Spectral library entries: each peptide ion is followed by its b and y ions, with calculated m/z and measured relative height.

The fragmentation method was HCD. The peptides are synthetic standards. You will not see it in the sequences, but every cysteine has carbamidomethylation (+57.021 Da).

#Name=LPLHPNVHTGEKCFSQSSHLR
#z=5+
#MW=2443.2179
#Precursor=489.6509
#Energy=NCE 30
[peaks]
661.987 (999) "y17+++", 599.326 (572) "y5", 768.865 (307) "y13++", 211.144 (243) "b2", 707.673 (242) "y18+++"
512.294 (233) "y4", 814.417 (231) "y7", 425.262 (204) "y3", 727.385 (196) "y6", 175.119 (185) "y1"
718.341 (183) "y12++", 481.246 (175) "y8++", 288.203 (164) "y2", 512.912 (160) "y13+++", 837.394 (157) "y14++"
558.599 (152) "y14+++", 625.309 (134) "y10++", 992.476 (132) "y17++", 407.712 (129) "y7++", 561.261 (123) "y9++"
961.485 (118) "y8", 629.636 (93) "y16+++", 213.135 (54) "y3++", 374.510 (46) "y9+++", 591.621 (45) "y15+++"
1121.516 (43) "y9", 300.167 (39) "y5++", 256.651 (39) "y4++", 461.287 (36) "b4"

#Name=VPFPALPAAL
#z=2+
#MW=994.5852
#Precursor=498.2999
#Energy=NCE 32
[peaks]
625.371 (999) "b6", 132.102 (886) "y1", 793.461 (636) "b8", 203.139 (360) "y2", 864.498 (181) "b9"
371.229 (129) "y4", 512.287 (126) "b5", 197.128 (75) "b2", 344.197 (68) "b3"

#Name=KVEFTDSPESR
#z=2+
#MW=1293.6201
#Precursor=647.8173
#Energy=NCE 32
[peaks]
1067.464 (999) "y9", 575.278 (680) "y5", 938.421 (492) "y8", 1166.532 (439) "y10", 791.353 (393) "y7"
262.151 (316) "y2", 690.305 (226) "y6", 228.171 (167) "b2", 488.246 (147) "y4", 357.213 (127) "b3"
720.356 (119) "b6", 1033.484 (63) "b9", 175.119 (61) "y1", 504.282 (46) "b4", 605.329 (30) "b5"
807.388 (29) "b7", 391.194 (10) "y3", 469.714 (7) "y8++", 1120.516 (7) "b10"

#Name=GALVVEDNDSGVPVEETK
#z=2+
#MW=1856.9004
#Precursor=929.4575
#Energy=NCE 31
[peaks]
702.367 (999) "y6", 242.150 (531) "b3", 341.218 (283) "b4", 1418.628 (135) "y13", 506.246 (124) "y4"
1289.586 (94) "y12", 945.489 (90) "y9", 1517.697 (83) "y14", 858.457 (77) "y8", 248.160 (73) "y2"
1174.559 (66) "y11", 440.287 (62) "b5", 377.203 (62) "y3", 684.356 (58) "b7", 147.113 (29) "y1"

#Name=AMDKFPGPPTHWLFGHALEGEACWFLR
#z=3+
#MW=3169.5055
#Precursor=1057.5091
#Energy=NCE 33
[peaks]
175.119 (999) "y1", 593.275 (903) "b5", 1280.609 (446) "y10", 852.419 (434) "y6", 1289.626 (388) "y22++"
1167.525 (387) "y9", 1212.589 (384) "y20++", 1038.483 (340) "y8", 1545.727 (303) "y13", 1692.795 (295) "y14"
446.207 (267) "b4", 1351.646 (265) "y11", 1488.705 (262) "y12", 1805.879 (243) "y15", 773.367 (233) "y13++"
288.203 (157) "y2", 203.085 (151) "b2", 1002.501 (144) "b18++"

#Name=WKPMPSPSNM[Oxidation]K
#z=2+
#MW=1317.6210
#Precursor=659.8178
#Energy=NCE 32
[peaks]
1004.454 (999) "y9", 776.361 (889) "y7", 592.276 (419) "y5", 147.113 (304) "y1", 315.182 (300) "b2"
388.684 (164) "y7++", 679.308 (106) "y6", 566.778 (97) "y10++", 502.731 (82) "y9++", 907.401 (75) "y8"
294.148 (38) "y2", 454.204 (37) "y8++", 408.191 (28) "y3", 727.360 (23) "b6", 1172.523 (18) "b10"
296.642 (18) "y5++", 543.275 (15) "b4", 412.234 (14) "b3", 1025.487 (12) "b9"

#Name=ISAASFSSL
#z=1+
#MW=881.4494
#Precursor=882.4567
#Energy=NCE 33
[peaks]
272.160 (999) "b3", 201.123 (884) "b2", 219.134 (750) "y2", 343.198 (541) "b4", 430.230 (350) "b5"
453.234 (210) "y4", 577.298 (196) "b6", 540.266 (142) "y5", 664.330 (131) "b7", 132.102 (130) "y1"
611.304 (60) "y6", 751.362 (45) "b8", 682.341 (37) "y7", 769.373 (21) "y8"

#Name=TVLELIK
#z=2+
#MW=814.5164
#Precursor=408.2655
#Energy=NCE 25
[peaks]
615.408 (999) "y5", 201.123 (283) "b2", 502.324 (71) "y4", 714.476 (59) "y6", 373.281 (43) "y3"
260.197 (39) "y2", 147.113 (33) "y1", 357.742 (22) "y6++", 308.207 (14) "y5++", 314.207 (10) "b3"
443.250 (8) "b4", 556.334 (6) "b5", 669.418 (1) "b6"

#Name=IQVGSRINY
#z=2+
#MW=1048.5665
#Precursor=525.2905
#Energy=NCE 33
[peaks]
808.431 (999) "y7", 709.363 (458) "y6", 242.150 (380) "b2", 936.490 (105) "y8", 182.081 (27) "y1"
652.341 (26) "y5", 341.218 (24) "b3", 641.373 (20) "b6", 296.124 (18) "y2", 868.500 (15) "b8"
565.309 (12) "y4", 754.457 (9) "b7", 468.749 (5) "y8++", 409.208 (5) "y3"

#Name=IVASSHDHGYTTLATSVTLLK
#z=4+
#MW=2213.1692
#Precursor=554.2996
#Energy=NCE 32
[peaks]
660.429 (999) "y6", 474.329 (920) "y4", 213.160 (847) "b2", 573.397 (759) "y5", 761.477 (734) "y7"
635.297 (698) "b12++", 832.514 (510) "y8", 260.197 (376) "y2", 147.113 (372) "y1", 584.773 (319) "b11++"
691.839 (300) "b13++", 534.249 (288) "b10++", 727.357 (235) "b14++", 373.281 (233) "y3", 187.144 (159) "y3++"
381.242 (102) "y7++", 284.197 (98) "b3", 452.717 (84) "b9++", 945.598 (69) "y9", 1067.490 (69) "b10"
847.406 (61) "b8", 904.427 (55) "b9", 710.347 (54) "b7", 502.284 (42) "y14+++", 777.881 (38) "b15++"
330.718 (36) "y6++", 424.206 (36) "b8++", 1046.646 (28) "y10", 287.202 (28) "y5++", 644.334 (28) "y18+++"
237.668 (22) "y4++", 1269.586 (20) "b12", 921.455 (16) "b18++", 1168.538 (15) "b11"

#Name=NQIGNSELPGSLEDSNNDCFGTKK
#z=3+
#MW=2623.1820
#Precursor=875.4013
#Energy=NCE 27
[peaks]
884.894 (999) "y16++", 243.109 (815) "b2", 1135.005 (535) "y21++", 1191.547 (379) "y22++", 356.193 (276) "b3"
1768.781 (256) "y16", 941.436 (224) "y17++", 1769.794 (208) "b17", 1049.473 (152) "y19++", 1170.521 (138) "y10"
740.376 (85) "y6", 1005.957 (70) "y18++", 1285.548 (67) "y11", 1414.590 (61) "y12", 1106.495 (60) "y20++"
433.277 (53) "y4", 1083.489 (46) "y9", 807.857 (43) "y14++", 856.416 (40) "b8", 376.255 (35) "y3"
147.113 (34) "y1", 855.403 (33) "y7", 836.368 (29) "y15++", 413.214 (28) "b4", 580.345 (27) "y5"